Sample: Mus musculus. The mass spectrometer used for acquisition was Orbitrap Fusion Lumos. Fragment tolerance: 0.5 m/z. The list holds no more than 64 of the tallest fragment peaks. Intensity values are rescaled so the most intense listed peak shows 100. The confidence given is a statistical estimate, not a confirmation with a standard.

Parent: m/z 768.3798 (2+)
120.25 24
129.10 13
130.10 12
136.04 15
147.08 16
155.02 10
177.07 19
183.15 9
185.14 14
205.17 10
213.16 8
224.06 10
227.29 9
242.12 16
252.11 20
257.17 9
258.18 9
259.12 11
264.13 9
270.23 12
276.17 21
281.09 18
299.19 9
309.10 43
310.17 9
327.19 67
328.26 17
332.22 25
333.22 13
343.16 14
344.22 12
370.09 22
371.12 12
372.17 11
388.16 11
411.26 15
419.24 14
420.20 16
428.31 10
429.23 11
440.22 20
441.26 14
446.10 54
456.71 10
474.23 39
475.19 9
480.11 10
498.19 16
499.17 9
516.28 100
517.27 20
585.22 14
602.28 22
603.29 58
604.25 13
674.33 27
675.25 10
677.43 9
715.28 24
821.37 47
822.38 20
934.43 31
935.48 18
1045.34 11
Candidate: [-17.0265]-QASGFQLFASPSGQK
Confidence: 0.99
Molecular formula: C69H102N18O22
Theoretical neutral mass: 1534.7416 Da
Mass error: +2.2 ppm
Explained intensity: 65%
Precursor neutral mass: 1534.745 Da
Order not shown by the fragments: Q1-A2, G13-Q14
Fragment matches: y1-H2O (129.10) | y1 (147.08) | a2 (155.02) | b2 (183.15) | a3 (242.12) | b3-H2O (252.11) | y2-H2O (257.17) | b3 (270.23) | a4 (299.19) | b4-H2O (309.10) | b4 (327.19) | y3 (332.22) | y8^2 (411.26) | y4 (419.24) | a5 (446.10) | b5 (474.23) | b5 isotope (475.19) | y5 (516.28) | y5 isotope (517.27) | b6-NH3 (585.22) | b6 (602.28) | y6 (603.29) | y6 isotope (604.25) | y7 (674.33) | y7 isotope (675.25) | y13^2 (677.43) | b7 (715.28) | y8 (821.37) | y8 isotope (822.38) | y9 (934.43) | y9 isotope (935.48)